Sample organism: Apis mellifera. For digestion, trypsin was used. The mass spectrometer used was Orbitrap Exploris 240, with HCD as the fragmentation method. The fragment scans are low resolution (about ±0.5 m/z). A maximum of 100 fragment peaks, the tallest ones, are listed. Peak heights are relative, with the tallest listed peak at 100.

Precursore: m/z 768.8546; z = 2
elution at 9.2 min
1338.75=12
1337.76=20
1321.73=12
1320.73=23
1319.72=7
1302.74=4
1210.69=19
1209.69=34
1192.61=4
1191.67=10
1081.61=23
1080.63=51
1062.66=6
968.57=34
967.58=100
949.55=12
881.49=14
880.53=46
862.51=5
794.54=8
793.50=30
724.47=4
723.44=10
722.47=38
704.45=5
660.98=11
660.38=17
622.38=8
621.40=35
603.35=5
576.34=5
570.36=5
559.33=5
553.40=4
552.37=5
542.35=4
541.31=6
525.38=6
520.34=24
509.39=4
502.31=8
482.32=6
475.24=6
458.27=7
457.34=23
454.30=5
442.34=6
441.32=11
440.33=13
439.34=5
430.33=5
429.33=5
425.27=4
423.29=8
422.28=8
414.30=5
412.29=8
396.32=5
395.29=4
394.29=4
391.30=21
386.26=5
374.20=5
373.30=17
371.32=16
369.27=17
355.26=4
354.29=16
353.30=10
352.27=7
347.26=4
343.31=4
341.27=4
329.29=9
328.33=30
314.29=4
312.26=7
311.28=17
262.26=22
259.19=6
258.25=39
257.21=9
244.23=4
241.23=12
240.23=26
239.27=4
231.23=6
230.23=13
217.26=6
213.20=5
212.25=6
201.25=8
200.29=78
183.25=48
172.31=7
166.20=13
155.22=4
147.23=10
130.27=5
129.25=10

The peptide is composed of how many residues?
14 amino acid residues.

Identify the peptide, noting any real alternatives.
#1 AQQELSSATTEEDK | confident, 99%

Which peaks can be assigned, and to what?
  129.25 y1-H2O
  147.23 y1
  172.31 a2
  183.25 b2-NH3
  200.29 b2
  244.23 y2-H2O
  262.26 y2
  311.28 b3-NH3
  328.33 b3
  373.30 y3-H2O
  391.30 y3
  429.33 a4
  439.34 b4-H2O
  440.33 b4-NH3
  457.34 b4
  458.27 b4 isotope
  502.31 y4-H2O
  520.34 y4
  552.37 b5-H2O
  570.36 b5
  603.35 y5-H2O
  621.40 y5
  622.38 y5 isotope
  704.45 y6-H2O
  722.47 y6
  723.44 y6 isotope
  793.50 y7
  794.54 y7 isotope
  862.51 y8-H2O
  880.53 y8
  881.49 y8 isotope
  949.55 y9-H2O
  967.58 y9
  968.57 y9 isotope
  1062.66 y10-H2O
  1080.63 y10
  1081.61 y10 isotope
  1191.67 y11-H2O
  1209.69 y11
  1210.69 y11 isotope
  1319.72 y12-H2O
  1320.73 y12-NH3
  1321.73 y12-NH3 isotope
  1337.76 y12
  1338.75 y12 isotope

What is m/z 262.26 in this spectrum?
The ion observed at m/z 262.26 is y2. It represents the last 2 residues (DK), charge 1+.